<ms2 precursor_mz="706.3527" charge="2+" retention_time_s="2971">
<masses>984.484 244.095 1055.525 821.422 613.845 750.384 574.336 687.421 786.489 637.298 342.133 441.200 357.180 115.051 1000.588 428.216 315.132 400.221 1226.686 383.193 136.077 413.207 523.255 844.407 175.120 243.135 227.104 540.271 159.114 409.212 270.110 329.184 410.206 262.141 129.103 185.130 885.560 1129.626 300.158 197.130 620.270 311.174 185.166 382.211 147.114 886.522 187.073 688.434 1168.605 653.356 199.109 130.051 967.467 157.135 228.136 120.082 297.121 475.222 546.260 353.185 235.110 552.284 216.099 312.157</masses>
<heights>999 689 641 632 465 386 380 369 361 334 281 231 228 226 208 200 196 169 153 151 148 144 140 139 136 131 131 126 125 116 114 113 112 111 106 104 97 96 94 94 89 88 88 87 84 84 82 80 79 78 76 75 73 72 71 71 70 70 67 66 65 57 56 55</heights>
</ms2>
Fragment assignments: y1 = 147.114, y2 = 262.141, y3 = 409.212, y4 = 523.255, y5 = 637.298, y6 = 750.384, y7 = 821.422, y8 = 984.484, y9 = 1055.525, y10 = 1168.605, b2 = 115.051, b3 = 244.095, b4 = 357.180, b5 = 428.216, y1-H2O = 129.103, y5-NH3 = 620.270, y8-NH3 = 967.467, b5-H2O = 410.206, a3 = 216.099, a4 = 329.184, a5 = 400.221, int(LA-CO) = 157.135, int(LA) = 185.130, int(GE) = 187.073, int(LN) = 228.136, int(AY) = 235.110, int(EL) = 243.135, int(GEL) = 300.158, immonium F = 120.082, immonium Y = 136.077
Peptide: GGELAYALNNFDK
Chance of being right: 99%
Modifications: none; Calculated mass: 1410.6779 Da; Error: +9.1 ppm; Bond coverage: 11 of 12; Order not shown by the fragments: none

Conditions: This sample is of Homo sapiens origin. Spectra were acquired by HCD fragmentation.